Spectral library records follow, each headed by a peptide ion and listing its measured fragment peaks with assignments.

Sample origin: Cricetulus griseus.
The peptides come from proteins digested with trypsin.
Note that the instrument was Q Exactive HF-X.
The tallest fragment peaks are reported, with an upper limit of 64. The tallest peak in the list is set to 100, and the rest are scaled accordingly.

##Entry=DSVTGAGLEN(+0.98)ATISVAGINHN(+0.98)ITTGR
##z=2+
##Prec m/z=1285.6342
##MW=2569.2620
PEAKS
232.141   9 [y(2)]
244.165   11
284.123   8 [b(3)-18]
333.187   8 [y(3)]
341.219   5 [int VAGI]
403.183   5 [b(4)]
434.237   22 [y(4)]
438.271   11
469.176   5
513.231   10 [b(6)-18]
531.241   6 [b(6)]
543.237   6
547.321   30 [y(5)]
570.251   9 [b(7)-18]
588.262   13 [b(7)]
644.288   8
662.347   23 [y(6)]
663.341   5
683.338   10 [b(8)-18]
697.318   8
701.351   11 [b(8)]
798.357   10
799.407   18 [y(7)]
812.378   7 [b(9)-18]
813.442   9 [y(16)(2+)]
830.386   8 [b(9)]
913.451   48 [y(8)]
927.396   5 [b(10)-18]
945.417   9 [b(10)]
998.455   9
1007.508   7
1016.464   9 [b(11)]
1020.521   15 [y(20)(2+)]
1026.533   9 [y(9)]
1056.038   7 [y(21)(2+)]
1081.472   6
1083.556   54 [y(10)]
1085.044   10
1099.488   15 [b(12)-18]
1117.503   7 [b(12)]
1126.557   6 [y(23)-17(2+)]
1135.085   18 [y(23)(2+)]
1137.559   5 [y(11)-17]
1154.591   77 [y(11)]
1194.547   7
1212.579   10 [b(13)-18]
1213.568   5 [b(13)-17]
1228.135   13 [y(25)(2+)]
1253.660   24 [y(12)]
1276.630   24 [parent-18(2+)]
1323.659   6 [y(13)-17]
1340.692   100 [y(13)]
1453.776   38 [y(14)]
1554.826   34 [y(15)]
1625.857   35 [y(16)]
1740.896   33 [y(17)]
1852.902   8 [y(18)-17]
1869.942   29 [y(18)]
1870.918   22
1982.995   6 [y(19)]
2023.945   10 [b(21)]
2040.034   24 [y(20)]
2168.124   9
2169.073   7
END
Reliability: near certain

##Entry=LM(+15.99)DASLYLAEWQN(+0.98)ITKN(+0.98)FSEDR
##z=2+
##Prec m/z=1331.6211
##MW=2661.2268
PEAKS
261.127   7 [b(2)]
263.070   7 [int M(+15.99)D]
290.146   13 [y(2)]
334.107   9 [int M(+15.99)DA]
376.154   16 [b(3)]
395.102   14
419.191   7 [y(3)]
447.191   12 [b(4)]
451.165   8
459.261   6
506.221   16 [y(4)]
516.212   10 [b(5)-18]
534.222   8 [b(5)]
558.261   5
565.303   6
583.310   9 [b(6)-64]
619.315   8 [a(6)]
629.296   7 [b(6)-18]
633.284   5
647.307   8 [b(6)]
653.289   63 [y(5)]
697.277   5
728.362   7
746.372   13 [b(7)-64]
768.315   37 [y(6)]
780.268   6
782.379   6 [a(7)]
792.362   11 [b(7)-18]
810.371   12 [b(7)]
859.458   7 [b(8)-64]
870.401   6 [y(14)(2+)]
881.309   5
896.413   20 [y(7)]
923.454   7 [b(8)]
994.490   6 [b(9)]
997.459   46 [y(8)]
1008.472   14 [y(16)(2+)]
1065.014   7 [y(17)(2+)]
1108.534   9 [y(18)(2+)]
1110.544   41 [y(9)]
1144.054   20 [y(19)(2+)]
1201.563   10 [y(20)(2+)]
1225.569   38 [y(10)]
1265.078   6
1290.624   9
1299.618   100 [parent-64(2+)]
1322.625   7 [parent-18(2+)]
1336.604   13 [y(11)-17]
1353.629   33 [y(11)]
1539.711   73 [y(12)]
1650.737   12 [y(13)-18]
1668.752   64 [y(13)]
1721.787   6 [y(14)-18]
1722.758   6 [y(14)-17]
1739.792   95 [y(14)]
1741.691   6
1852.882   66 [y(15)]
1853.863   41
1945.964   5 [b(17)-64]
2015.924   52 [y(16)]
2017.904   6
2129.024   12 [y(17)]
2216.073   9
2217.041   11
END
Reliability: near certain

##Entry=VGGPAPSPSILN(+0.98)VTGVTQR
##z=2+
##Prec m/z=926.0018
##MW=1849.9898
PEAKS
136.076   14
155.081   5
157.097   4 [b(2)]
169.097   7
172.108   7
175.119   6 [y(1)]
182.081   4
185.092   9
212.103   14 [int GGP]
226.119   7 [int GPA]
240.132   4
255.145   16
266.150   4 [int PAP]
283.140   45 [int GGPA]
283.174   4
337.187   12
354.214   29 [a(5)]
382.208   21 [b(5)]
394.125   13
404.225   13 [y(3)]
465.191   4
538.298   5 [a(7)]
548.283   7 [b(7)-18]
560.315   11 [y(5)]
566.295   8 [b(7)]
567.290   4
591.256   4
609.264   4
643.360   14 [y(12)(2+)]
643.861   23
661.363   17 [y(6)]
676.311   8
694.317   11
704.285   7
735.402   12 [y(14)(2+)]
735.903   30
744.243   5
760.432   22 [y(7)]
761.448   11
779.370   11
803.353   8
819.944   8
848.458   11
862.309   11
863.296   4
864.442   4
875.458   18 [y(8)]
902.423   6
988.543   22 [y(9)]
1015.504   6
1101.632   6 [y(10)]
1102.630   7 [y(10) isotope]
1188.660   5 [y(11)]
1189.662   6 [y(11) isotope]
1258.593   7
1285.714   39 [y(12)]
1286.714   61
1359.639   10
1372.745   9 [y(13)]
1373.746   15
1452.787   4
1469.800   46 [y(14)]
1470.798   100
1541.843   8
END
Reliability: near certain

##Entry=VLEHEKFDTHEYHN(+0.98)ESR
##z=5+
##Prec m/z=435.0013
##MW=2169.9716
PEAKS
175.119   19 [y(1)]
177.113   17
185.165   46 [a(2)]
211.599   10
213.159   10 [b(2)]
215.139   45 [int LE-28]
221.105   18 [int TH-18]
239.113   29 [int TH]
240.135   12 [b(4)(2+)]
243.135   17 [int LE]
249.098   39 [int EH-18]
262.151   61 [y(2)]
265.039   16
267.108   49 [int EH]
322.142   33 [y(5)(2+)]
350.154   10
358.153   29 [y(8)(3+)]
368.156   10 [int THE]
378.140   12 [int EHE-18]
380.195   15 [int LEH]
385.832   11
391.193   51 [y(3)]
391.835   86 [y(9)(3+)]
396.151   12 [int EHE]
403.675   32 [y(6)(2+)]
412.229   15
417.122   35
418.111   14
448.206   14
454.201   10
458.202   62
458.452   50
459.189   24 [y(7)-18(2+)]
468.194   20 [y(7)(2+)]
481.457   17
481.706   20
485.959   57
486.209   54
490.459   11
490.716   13
506.221   100 [y(4)]
512.728   19
514.481   10
518.732   49
518.983   56
536.725   36 [y(8)(2+)]
558.908   25
568.239   11
587.248   46 [y(9)(2+)]
594.259   10
604.927   13
610.600   66 [y(14)(3+)]
643.279   43 [y(5)]
644.763   29 [y(10)(2+)]
647.610   18
653.613   22 [y(15)(3+)]
657.296   23
718.295   32 [y(11)(2+)]
768.331   18
782.342   19 [y(12)(2+)]
806.341   43 [y(6)]
846.863   13 [y(13)(2+)]
899.437   13
935.385   34 [y(7)]
END
Reliability: near certain